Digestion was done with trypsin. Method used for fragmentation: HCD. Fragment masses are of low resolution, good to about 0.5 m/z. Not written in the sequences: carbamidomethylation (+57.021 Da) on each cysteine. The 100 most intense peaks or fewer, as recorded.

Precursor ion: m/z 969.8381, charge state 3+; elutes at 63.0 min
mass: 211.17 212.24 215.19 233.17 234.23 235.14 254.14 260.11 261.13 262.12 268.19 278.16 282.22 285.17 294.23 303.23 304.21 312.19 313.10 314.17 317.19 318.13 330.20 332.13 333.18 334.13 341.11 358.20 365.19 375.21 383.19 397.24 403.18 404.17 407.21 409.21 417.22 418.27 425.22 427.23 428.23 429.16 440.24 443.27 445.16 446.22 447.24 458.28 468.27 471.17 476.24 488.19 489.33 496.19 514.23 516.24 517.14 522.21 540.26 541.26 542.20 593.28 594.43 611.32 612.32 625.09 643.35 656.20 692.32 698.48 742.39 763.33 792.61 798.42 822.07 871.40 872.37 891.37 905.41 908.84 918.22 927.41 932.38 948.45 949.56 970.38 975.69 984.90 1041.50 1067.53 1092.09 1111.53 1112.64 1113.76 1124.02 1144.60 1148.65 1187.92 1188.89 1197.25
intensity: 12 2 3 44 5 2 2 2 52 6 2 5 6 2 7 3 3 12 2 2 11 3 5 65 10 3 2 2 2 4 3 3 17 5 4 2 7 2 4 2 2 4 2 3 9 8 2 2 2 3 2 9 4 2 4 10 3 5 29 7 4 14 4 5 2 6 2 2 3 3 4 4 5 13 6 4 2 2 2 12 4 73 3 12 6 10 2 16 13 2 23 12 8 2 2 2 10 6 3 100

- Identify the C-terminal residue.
  K (lysine).

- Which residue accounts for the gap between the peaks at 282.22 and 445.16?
  Peak-to-peak difference 162.94; matches tyrosine (Y), residue mass 163.06.

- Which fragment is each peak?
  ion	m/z
y2	260.11
b3	282.22
y3	317.19
b4-H2O	427.23
y4-H2O	428.23
y4-NH3	429.16
b4	445.16
y4	446.22
y4 isotope	447.24
a5	488.19
b5	516.24
b5 isotope	517.14
y5	593.28
y5 isotope	594.43
y6	692.32
y7	763.33
y22+++	798.42
y8	891.37
y17++	927.41
y9	948.45
y9 isotope	949.56
y18++	984.90
y19++	1041.50
y10	1111.53
y10 isotope	1112.64

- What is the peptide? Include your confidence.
  #1 IAPYAPLTLDPSSSVFHYGQAVFEGLK | 0.99

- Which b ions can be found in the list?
  b3, b4 and b5.